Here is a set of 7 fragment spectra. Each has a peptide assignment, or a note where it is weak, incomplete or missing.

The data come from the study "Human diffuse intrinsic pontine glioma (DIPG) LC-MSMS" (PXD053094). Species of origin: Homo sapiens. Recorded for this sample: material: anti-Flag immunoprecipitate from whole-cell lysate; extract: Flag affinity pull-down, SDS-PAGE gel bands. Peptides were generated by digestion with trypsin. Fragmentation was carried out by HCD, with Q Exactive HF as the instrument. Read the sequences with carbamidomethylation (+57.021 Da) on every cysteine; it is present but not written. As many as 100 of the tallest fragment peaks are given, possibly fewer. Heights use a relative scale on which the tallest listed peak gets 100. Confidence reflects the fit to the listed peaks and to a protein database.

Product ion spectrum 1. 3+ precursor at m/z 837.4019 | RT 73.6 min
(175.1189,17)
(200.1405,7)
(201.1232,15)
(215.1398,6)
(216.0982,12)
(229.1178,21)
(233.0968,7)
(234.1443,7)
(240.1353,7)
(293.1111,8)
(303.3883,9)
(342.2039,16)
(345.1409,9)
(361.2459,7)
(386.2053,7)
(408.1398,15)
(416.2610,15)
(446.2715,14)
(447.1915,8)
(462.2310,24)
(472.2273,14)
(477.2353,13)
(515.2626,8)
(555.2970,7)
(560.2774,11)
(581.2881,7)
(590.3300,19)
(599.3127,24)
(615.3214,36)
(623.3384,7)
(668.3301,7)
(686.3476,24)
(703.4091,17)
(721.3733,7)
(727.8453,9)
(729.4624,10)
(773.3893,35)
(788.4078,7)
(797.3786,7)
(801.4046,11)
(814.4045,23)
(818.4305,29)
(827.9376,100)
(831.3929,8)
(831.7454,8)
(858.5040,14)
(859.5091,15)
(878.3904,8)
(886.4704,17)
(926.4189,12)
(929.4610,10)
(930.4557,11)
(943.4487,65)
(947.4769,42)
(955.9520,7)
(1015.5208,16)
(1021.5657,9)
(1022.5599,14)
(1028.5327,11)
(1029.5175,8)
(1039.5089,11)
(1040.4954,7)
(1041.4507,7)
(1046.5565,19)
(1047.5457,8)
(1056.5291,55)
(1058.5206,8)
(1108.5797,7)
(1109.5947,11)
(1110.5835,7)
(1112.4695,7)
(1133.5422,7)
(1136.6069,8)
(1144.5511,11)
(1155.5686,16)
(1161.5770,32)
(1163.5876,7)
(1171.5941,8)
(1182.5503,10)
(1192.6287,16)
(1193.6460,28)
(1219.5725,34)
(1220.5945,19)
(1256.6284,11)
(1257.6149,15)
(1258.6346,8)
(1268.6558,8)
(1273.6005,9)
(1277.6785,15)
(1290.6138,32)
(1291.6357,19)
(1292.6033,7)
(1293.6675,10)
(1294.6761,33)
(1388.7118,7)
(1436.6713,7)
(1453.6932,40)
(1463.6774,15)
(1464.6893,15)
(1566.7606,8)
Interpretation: none found

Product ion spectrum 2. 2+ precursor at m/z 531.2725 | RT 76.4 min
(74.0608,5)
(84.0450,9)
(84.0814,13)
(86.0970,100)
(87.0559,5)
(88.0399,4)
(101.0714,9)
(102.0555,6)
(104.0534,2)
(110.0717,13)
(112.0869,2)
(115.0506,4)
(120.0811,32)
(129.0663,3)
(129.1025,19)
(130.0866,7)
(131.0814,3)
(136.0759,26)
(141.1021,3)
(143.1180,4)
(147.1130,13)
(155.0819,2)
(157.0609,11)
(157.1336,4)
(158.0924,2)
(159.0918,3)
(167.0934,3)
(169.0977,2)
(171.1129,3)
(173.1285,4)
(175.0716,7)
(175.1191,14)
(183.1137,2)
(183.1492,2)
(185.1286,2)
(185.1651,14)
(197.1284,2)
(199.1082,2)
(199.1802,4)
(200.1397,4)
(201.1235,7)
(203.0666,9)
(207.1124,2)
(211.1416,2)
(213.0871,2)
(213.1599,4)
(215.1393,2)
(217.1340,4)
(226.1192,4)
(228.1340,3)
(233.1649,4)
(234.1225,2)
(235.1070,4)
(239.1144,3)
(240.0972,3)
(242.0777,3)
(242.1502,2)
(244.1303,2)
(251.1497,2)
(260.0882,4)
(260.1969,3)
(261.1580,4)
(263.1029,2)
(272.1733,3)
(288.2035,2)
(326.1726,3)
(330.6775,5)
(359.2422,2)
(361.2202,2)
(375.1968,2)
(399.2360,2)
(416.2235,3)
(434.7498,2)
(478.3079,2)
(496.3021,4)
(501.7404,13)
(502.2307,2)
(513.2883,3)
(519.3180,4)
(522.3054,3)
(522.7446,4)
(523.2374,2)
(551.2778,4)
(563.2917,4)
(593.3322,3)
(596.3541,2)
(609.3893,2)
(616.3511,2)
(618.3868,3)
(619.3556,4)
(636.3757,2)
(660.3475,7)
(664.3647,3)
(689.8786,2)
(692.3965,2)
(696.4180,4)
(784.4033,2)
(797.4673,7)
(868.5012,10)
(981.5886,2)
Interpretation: no peptide assigned

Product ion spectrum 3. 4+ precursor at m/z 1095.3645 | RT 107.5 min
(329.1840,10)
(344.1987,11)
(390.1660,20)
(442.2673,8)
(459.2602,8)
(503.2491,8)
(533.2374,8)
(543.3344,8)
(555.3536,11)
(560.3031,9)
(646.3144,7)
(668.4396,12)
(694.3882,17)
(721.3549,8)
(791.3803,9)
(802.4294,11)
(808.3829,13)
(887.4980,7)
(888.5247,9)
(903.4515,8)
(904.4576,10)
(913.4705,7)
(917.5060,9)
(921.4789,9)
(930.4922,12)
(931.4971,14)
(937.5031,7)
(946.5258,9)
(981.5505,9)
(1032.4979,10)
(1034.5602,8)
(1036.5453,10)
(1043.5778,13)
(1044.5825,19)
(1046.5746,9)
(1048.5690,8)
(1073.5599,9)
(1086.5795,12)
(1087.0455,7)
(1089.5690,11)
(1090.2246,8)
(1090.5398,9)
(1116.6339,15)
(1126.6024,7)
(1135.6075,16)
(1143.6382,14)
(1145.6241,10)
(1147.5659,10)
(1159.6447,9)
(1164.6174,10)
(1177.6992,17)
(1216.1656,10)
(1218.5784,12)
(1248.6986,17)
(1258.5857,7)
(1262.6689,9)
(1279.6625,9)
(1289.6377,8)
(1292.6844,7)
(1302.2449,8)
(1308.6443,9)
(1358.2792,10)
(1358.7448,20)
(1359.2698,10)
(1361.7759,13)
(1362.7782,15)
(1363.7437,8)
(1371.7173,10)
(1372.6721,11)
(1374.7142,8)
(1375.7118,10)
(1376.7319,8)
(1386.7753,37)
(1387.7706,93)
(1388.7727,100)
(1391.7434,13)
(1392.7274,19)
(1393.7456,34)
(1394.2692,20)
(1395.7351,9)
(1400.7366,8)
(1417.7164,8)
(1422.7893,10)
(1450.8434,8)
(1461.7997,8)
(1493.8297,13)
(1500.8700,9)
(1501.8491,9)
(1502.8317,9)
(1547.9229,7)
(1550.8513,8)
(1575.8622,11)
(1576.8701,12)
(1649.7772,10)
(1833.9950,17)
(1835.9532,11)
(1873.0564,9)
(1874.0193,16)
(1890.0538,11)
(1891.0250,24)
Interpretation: no confident match

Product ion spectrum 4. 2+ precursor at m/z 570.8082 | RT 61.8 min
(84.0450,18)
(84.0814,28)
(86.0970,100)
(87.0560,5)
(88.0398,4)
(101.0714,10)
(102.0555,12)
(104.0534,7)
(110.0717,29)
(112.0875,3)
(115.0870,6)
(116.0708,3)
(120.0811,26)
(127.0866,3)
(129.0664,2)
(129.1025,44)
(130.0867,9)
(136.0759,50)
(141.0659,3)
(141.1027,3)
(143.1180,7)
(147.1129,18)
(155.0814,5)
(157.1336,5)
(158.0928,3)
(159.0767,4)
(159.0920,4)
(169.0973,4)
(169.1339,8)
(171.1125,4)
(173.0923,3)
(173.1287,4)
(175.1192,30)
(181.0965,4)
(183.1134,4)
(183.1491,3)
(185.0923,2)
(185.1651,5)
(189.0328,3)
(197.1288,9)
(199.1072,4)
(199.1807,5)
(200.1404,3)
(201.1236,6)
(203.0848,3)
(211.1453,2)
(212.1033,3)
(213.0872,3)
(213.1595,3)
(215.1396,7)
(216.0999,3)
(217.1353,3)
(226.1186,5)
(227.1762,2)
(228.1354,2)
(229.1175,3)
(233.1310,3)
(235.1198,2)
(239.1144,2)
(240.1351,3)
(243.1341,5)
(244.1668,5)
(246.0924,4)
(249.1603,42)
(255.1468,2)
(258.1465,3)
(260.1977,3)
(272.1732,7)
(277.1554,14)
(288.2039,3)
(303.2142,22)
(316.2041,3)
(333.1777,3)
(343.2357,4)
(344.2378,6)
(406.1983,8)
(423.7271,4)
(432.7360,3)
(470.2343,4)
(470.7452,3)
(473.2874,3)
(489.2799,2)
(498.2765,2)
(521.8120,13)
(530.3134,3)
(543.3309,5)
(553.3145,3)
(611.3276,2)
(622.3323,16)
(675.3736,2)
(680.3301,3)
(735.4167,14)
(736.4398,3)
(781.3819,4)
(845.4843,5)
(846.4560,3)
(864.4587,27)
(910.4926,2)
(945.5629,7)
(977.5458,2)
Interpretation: YIEIGFDKR (0.75); else anything else (0.25)
Assignments:
84.05	imm E-H2O
84.08	imm K-NH3
86.10	imm L/I
88.04	imm D
102.06	imm E
112.09	imm R-NH3
120.08	imm F
136.08	imm Y
143.12	internal IG-CO
158.09	y1-NH3+
171.11	internal IG
175.12	y1+
215.14	internal IE-CO
243.13	internal IE
249.16	a2+
277.16	b2+
303.21	y2+
406.20	b3+
423.73	y7-H2O++
432.74	y7++
489.28	y8++
622.33	y5+
735.42	y6+
846.46	y7-H2O+
864.46	y7+
977.55	y8+

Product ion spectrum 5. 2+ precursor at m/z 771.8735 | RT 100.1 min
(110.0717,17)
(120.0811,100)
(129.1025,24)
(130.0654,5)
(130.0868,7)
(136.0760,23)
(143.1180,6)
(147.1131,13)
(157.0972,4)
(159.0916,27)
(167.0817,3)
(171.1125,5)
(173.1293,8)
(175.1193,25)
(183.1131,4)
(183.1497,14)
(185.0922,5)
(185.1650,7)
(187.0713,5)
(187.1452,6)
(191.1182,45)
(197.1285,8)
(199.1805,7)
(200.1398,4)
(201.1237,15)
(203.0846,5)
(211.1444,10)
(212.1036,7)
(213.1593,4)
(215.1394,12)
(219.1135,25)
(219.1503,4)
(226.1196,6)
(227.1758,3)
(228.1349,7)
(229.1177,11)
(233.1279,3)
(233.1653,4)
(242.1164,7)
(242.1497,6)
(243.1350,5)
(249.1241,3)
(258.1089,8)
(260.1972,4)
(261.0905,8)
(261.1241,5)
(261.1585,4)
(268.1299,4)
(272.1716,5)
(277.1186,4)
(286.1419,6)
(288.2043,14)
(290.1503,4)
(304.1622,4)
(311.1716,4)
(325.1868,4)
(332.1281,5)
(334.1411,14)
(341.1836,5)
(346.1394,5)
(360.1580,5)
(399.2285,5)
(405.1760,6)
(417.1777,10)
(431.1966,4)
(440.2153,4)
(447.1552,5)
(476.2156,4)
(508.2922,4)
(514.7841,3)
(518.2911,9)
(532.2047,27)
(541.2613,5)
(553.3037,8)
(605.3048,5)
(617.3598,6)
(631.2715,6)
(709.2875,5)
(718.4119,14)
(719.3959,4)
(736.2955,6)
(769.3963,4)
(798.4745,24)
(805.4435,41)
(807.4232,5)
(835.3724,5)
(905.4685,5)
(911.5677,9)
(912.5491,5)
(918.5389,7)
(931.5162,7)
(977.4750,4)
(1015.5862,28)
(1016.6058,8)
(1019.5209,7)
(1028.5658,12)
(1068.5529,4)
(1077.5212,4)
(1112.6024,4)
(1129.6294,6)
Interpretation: unidentified

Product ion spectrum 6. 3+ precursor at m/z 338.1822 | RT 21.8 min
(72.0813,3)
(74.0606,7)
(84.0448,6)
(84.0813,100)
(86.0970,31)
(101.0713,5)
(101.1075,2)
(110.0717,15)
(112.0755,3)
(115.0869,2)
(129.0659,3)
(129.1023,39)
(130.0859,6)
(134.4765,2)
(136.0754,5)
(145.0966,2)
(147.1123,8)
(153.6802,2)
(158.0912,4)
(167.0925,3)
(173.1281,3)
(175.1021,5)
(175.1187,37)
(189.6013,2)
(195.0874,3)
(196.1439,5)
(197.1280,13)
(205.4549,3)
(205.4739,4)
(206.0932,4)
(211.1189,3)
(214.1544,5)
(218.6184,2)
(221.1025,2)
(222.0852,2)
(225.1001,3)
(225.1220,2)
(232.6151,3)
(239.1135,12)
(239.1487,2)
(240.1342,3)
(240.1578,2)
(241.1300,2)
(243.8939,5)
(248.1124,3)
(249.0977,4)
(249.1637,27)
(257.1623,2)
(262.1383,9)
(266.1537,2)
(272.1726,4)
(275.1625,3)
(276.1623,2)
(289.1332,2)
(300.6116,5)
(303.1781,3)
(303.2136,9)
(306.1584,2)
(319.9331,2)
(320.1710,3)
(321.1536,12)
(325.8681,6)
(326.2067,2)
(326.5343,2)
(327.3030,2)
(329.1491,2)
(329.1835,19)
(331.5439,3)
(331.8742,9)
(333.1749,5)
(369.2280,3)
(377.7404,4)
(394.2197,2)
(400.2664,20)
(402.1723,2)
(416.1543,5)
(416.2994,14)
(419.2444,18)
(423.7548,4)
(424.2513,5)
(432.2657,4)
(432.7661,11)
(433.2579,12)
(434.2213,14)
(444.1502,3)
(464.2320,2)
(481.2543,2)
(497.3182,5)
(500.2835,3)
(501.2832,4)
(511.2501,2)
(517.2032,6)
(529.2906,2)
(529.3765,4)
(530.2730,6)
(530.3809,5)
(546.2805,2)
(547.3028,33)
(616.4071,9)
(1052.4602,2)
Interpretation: unidentified

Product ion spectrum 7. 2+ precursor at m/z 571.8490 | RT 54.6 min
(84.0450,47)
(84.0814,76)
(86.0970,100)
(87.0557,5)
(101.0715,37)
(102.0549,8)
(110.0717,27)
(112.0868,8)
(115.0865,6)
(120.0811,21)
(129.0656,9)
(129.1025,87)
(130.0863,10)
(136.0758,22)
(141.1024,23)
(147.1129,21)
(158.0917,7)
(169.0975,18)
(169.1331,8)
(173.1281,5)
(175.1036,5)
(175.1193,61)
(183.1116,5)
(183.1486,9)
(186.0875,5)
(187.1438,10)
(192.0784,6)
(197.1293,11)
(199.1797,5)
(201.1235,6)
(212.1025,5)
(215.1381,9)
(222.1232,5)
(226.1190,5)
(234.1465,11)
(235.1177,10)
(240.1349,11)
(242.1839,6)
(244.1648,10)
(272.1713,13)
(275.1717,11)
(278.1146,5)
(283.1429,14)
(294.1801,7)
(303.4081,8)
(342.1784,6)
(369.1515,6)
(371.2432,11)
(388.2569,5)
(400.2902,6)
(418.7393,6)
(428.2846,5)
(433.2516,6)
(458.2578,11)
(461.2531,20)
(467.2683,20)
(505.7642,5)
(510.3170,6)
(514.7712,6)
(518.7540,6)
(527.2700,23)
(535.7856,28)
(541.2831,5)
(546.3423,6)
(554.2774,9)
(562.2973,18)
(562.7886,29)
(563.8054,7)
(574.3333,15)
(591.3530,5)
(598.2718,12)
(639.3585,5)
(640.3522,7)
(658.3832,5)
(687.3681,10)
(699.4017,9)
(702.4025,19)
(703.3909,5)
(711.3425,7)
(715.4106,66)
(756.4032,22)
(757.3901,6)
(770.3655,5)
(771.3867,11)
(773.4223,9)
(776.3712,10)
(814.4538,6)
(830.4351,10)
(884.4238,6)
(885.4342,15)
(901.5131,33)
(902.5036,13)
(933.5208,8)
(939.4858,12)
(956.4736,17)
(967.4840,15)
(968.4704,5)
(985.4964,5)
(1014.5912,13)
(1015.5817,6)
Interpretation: no peptide assigned